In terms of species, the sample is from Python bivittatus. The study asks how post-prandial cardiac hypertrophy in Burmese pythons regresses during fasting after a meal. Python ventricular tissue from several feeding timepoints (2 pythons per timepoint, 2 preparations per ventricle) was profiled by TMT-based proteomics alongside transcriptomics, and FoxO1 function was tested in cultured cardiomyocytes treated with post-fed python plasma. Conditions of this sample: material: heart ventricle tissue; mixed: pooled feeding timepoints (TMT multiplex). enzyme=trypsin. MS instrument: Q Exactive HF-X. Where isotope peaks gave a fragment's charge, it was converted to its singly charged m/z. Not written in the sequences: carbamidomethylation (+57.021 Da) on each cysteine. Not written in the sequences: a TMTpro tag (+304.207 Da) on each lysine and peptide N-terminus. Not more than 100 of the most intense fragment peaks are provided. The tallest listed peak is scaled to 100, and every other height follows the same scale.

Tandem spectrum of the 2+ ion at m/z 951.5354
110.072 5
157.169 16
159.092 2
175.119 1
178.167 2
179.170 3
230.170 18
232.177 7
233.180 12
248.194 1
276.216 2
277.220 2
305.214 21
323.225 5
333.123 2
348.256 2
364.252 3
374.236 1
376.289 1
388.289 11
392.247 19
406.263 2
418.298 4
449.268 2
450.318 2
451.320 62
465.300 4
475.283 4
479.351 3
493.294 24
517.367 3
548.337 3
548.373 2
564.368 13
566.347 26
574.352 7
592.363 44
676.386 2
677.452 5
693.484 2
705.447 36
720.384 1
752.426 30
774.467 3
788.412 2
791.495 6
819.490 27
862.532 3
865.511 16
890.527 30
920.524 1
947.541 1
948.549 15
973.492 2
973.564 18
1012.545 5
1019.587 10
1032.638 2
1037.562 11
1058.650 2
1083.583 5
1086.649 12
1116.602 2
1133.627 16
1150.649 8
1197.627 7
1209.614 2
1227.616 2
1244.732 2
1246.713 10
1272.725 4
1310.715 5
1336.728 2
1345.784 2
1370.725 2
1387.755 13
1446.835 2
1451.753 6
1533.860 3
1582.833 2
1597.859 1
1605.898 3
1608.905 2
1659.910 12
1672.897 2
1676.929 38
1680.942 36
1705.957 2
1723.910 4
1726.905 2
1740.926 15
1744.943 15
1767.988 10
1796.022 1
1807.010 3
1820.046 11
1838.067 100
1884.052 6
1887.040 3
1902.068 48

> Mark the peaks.
imm(W)	159.092
whole tag	305.214
internal-NAM(+15.99)	333.123
a1	364.252
b1	392.247
y1	451.320
a2	465.300
b2-H2O	475.283
b2	493.294
y2-H2O	548.337
a3	564.368
y2	566.347
b3-H2O	574.352
b3	592.363
a4	677.452
b4	705.447
y3	752.426
a5	791.495
b5	819.490
a6	862.532
y4	865.511
b6	890.527
y5-CH4SO	948.549
b7-CH4SO	973.564
y5	1012.545
y6-CH4SO	1019.587
b7	1037.562
y6	1083.583
b8-CH4SO	1086.649
b8-NH3	1133.627
b8	1150.649
y7	1197.627
y8-CH4SO	1246.713
b9-CH4SO	1272.725
y8	1310.715
b9	1336.728
y9-CH4SO	1345.784
b10-CH4SO	1387.755
y10-CH4SO	1446.835
b10	1451.753
precursor	1902.068

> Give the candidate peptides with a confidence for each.
#1 STVINAM(+15.99)LWDK (0.99)

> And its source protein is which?
Mitofusin-2 (MFN2, A0A9F2RA31), residues 110 to 120.